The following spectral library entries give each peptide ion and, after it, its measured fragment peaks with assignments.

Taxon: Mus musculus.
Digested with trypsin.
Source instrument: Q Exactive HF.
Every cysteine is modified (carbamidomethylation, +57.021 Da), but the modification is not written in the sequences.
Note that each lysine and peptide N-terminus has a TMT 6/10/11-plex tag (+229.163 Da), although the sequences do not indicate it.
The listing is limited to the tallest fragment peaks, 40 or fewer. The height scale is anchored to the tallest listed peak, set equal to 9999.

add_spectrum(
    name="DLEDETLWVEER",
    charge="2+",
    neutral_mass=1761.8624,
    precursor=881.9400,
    peaks=[(110.0718, 2587), (112.0874, 910, "imm R-NH3"), (116.0711, 1190), (120.0812, 1503), (124.0874, 1308), (136.0759, 2196), (158.0927, 2026, "y1-NH3"), (159.0919, 5106, "imm W"), (175.1192, 7255, "y1"), (181.0972, 830), (188.1597, 1156), (193.0975, 1566), (230.1705, 9999, "intact tag"), (269.1250, 870), (273.2127, 2678), (287.1350, 842, "y2-NH3"), (304.1617, 4747, "y2"), (315.2599, 1396), (343.2550, 2207), (345.1976, 5743, "b1"), (376.2761, 2354), (430.2862, 1097, "a2"), (458.2827, 1354, "b2"), (587.3253, 2004, "b3"), (702.3517, 4487, "b4"), (718.3513, 941, "y5"), (754.4697, 1169), (818.4960, 1176), (831.3900, 2650, "b5"), (888.4074, 1034), (904.4492, 865, "a6"), (914.4319, 2069, "b6-H2O"), (932.4383, 3832, "b6"), (1021.4952, 1106), (1027.5190, 1026, "b7-H2O"), (1045.5217, 2733, "b7"), (1061.5293, 2617, "y8"), (1418.6805, 1641, "y11"), (1605.7469, 1501), (1608.7594, 1062)]
)
Probability correct: 0.99

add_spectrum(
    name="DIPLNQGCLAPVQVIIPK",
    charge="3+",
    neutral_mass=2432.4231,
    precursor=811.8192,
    peaks=[(101.0715, 724, "imm Q"), (110.0718, 1053), (120.0812, 527), (133.0433, 574, "imm C(cam)"), (169.1338, 1397, "int PV-CO"), (197.1288, 986, "int PV"), (200.1396, 495, "int LN-CO"), (228.1346, 832, "int LN"), (230.1705, 3834, "intact tag"), (243.1091, 454, "int NQ"), (278.1710, 882), (325.1872, 3385, "int PLN"), (341.2188, 381, "int QVI"), (345.1973, 1849, "b1"), (376.2761, 3093, "y1"), (424.2559, 1589, "int PVQV"), (430.2866, 940, "a2"), (455.7648, 542), (458.2818, 3668, "b2"), (473.3291, 9999, "y2"), (484.2747, 689), (524.3480, 723), (525.3506, 905), (537.3404, 449, "int PVQVI"), (555.3346, 528, "b3"), (586.4138, 1369, "y3"), (640.4244, 388, "a4"), (668.4193, 2327, "b4"), (699.4974, 795, "y4"), (768.4368, 701), (782.4626, 1541, "b5"), (794.4531, 473), (910.4148, 563), (910.5206, 548, "b6"), (967.5427, 742, "b7"), (1036.5651, 650), (1099.5774, 432, "a8"), (1127.5734, 851, "b8"), (1240.6567, 452, "b9"), (1311.6957, 477, "b10")]
)
Probability correct: 0.99

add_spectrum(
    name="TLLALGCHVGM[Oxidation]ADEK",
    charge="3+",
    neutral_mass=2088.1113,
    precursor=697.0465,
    peaks=[(110.0718, 9999, "imm H"), (133.0433, 1073, "imm C(cam)"), (164.1184, 124), (173.1496, 296), (176.1601, 270), (188.1601, 229), (209.1402, 722, "int HV-CO"), (230.1705, 3396, "intact tag"), (237.1351, 212, "int HV"), (270.1024, 258, "int CH-CO"), (298.0973, 316, "int CH"), (301.2428, 155), (303.2235, 323, "a1"), (331.2183, 1001, "b1"), (376.2761, 1632, "y1"), (416.3075, 254, "a2"), (444.3022, 1770, "b2"), (487.3091, 305, "y2-H2O"), (502.8103, 229), (505.3189, 2451, "y2"), (529.3917, 380, "a3"), (534.3184, 568), (548.3134, 311, "b8^2+"), (557.3868, 2878, "b3"), (583.8488, 455), (600.4296, 193, "a4"), (620.3460, 869, "y3"), (628.4239, 4668, "b4"), (691.3832, 917, "y4"), (713.5141, 316, "a5"), (741.5085, 2037, "b5"), (774.4221, 555, "y5-CH4SO"), (798.5300, 2929, "b6"), (804.4224, 256), (815.5573, 517), (831.4433, 3335, "y6-CH4SO"), (867.5527, 1019), (895.4419, 231, "y6"), (930.5636, 1339, "a7"), (958.5611, 2185, "b7")]
)
Probability correct: 0.99

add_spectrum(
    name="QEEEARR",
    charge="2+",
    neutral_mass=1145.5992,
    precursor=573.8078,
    peaks=[(110.0719, 4284), (112.0875, 2254, "imm R-NH3"), (115.0870, 1348), (116.0711, 828), (157.1087, 715, "y1-H2O"), (158.0924, 1528, "y1-NH3"), (175.1192, 9999, "y1"), (213.9535, 1174), (230.1704, 4736, "intact tag"), (246.1563, 961), (289.2193, 1039), (330.2343, 720, "a1"), (358.2292, 1664, "b1"), (401.2711, 1501), (402.2763, 1986), (443.2931, 735), (444.2980, 1727), (464.2653, 689), (472.7784, 882), (487.2723, 1180, "b2"), (495.2626, 865), (495.7574, 3921), (534.7821, 752), (543.7906, 2773), (545.3453, 1666), (556.3120, 423), (565.2939, 2785, "precursor-NH3^2+"), (616.3151, 1798, "b3"), (717.3625, 1071, "a4"), (745.3581, 2832, "b4"), (816.3910, 862, "b5"), (832.3840, 416), (833.4133, 1042), (835.3955, 414), (929.4494, 870), (930.4681, 1078), (931.4656, 1131), (971.4615, 420), (972.4848, 786), (990.4969, 890)]
)
Probability correct: 0.98